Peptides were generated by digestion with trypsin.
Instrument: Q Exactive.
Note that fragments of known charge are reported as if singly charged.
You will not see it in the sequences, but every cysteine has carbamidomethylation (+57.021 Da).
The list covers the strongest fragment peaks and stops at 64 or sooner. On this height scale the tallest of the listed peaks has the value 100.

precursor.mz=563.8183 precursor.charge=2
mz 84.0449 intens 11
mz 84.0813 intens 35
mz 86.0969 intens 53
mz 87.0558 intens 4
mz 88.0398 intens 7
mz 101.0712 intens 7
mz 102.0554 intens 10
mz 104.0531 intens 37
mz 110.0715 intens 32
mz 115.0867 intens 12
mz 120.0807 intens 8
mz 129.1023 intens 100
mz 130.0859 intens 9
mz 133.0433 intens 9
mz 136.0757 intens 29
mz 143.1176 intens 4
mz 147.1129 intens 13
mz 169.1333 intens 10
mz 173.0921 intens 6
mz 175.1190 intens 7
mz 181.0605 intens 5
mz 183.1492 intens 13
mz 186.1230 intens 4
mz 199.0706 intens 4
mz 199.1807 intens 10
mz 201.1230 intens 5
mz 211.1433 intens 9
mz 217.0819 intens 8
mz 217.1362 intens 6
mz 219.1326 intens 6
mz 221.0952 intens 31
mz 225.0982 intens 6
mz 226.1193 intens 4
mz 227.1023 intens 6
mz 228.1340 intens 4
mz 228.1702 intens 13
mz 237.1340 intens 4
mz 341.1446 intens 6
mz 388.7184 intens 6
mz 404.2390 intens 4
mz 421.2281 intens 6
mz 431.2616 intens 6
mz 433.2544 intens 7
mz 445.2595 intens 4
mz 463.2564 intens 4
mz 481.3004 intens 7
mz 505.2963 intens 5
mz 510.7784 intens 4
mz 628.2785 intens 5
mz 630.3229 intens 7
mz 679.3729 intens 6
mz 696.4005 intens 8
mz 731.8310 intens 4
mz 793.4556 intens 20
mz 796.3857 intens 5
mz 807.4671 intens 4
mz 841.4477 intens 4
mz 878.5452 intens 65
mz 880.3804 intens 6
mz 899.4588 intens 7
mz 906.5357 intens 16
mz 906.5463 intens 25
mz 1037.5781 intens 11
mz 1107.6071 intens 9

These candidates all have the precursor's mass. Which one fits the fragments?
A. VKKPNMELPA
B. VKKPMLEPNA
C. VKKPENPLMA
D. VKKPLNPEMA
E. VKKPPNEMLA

C, that is, VKKPENPLMA.

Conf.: confident, 98%
Matched peaks: imm(E-H2O) = 84.0449 | imm(K-NH3) = 84.0813 | imm(L/I) = 86.0969 | imm(N) = 87.0558 | imm(E) = 102.0554 | imm(M) = 104.0531 | b2-NH3 = 211.1433 | y2 = 221.0952 | b2 = 228.1702 | int. PEN = 341.1446 | b7-NH3²⁺ = 388.7184 | b8-NH3²⁺ = 445.2595 | b9-NH3²⁺ = 510.7784 | b6-NH3 = 679.3729 | b6 = 696.4005 | b7 = 793.4556 | a8 = 878.5452 | y8 = 899.4588 | b8 = 906.5357 | b9 = 1037.5781